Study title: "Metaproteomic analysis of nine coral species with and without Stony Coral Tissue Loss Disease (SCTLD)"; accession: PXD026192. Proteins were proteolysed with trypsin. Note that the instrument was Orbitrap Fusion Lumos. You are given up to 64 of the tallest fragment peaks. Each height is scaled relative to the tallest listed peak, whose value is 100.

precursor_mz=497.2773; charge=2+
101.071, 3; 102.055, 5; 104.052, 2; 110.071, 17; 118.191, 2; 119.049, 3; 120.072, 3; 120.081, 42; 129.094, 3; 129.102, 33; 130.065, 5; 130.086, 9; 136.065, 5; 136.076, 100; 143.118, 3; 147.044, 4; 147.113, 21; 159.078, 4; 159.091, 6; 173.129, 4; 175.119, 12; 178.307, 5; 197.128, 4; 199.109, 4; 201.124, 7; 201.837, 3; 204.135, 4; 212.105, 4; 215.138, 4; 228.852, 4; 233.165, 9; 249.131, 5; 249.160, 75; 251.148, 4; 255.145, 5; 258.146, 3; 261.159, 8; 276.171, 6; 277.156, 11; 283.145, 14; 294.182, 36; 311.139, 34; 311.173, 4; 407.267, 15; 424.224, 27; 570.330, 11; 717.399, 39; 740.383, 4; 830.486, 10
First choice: YIFYLFK (confidence 99%)
Modified residues: none
Precursor error: +2.9 ppm
Assigned peaks:
101.071, 3 (unassigned); 102.055, 5 (unassigned); 104.052, 2 (unassigned); 110.071, 17 (unassigned); 118.191, 2 (unassigned); 119.049, 3 (unassigned); 120.072, 3 (unassigned); 120.081, 42 (imm(F)); 129.094, 3 (unassigned); 129.102, 33 (y1-H2O); 130.065, 5 (unassigned); 130.086, 9 (y1-NH3); 136.065, 5 (unassigned); 136.076, 100 (imm(Y)); 143.118, 3 (unassigned); 147.044, 4 (unassigned); 147.113, 21 (y1); 159.078, 4 (unassigned); 159.091, 6 (unassigned); 173.129, 4 (unassigned); 175.119, 12 (unassigned); 178.307, 5 (unassigned); 197.128, 4 (unassigned); 199.109, 4 (unassigned); 201.124, 7 (unassigned); 201.837, 3 (unassigned); 204.135, 4 (unassigned); 212.105, 4 (unassigned); 215.138, 4 (unassigned); 228.852, 4 (unassigned); 233.165, 9 (int(IF-CO)); 249.131, 5 (unassigned); 249.160, 75 (a2); 251.148, 4 (unassigned); 255.145, 5 (unassigned); 258.146, 3 (unassigned); 261.159, 8 (int(IF)); 276.171, 6 (y2-H2O); 277.156, 11 (b2); 283.145, 14 (int(FY-CO)); 294.182, 36 (y2); 311.139, 34 (int(FY)); 311.173, 4 (unassigned); 407.267, 15 (y3); 424.224, 27 (b3); 570.330, 11 (y4); 717.399, 39 (y5); 740.383, 4 (unassigned); 830.486, 10 (y6)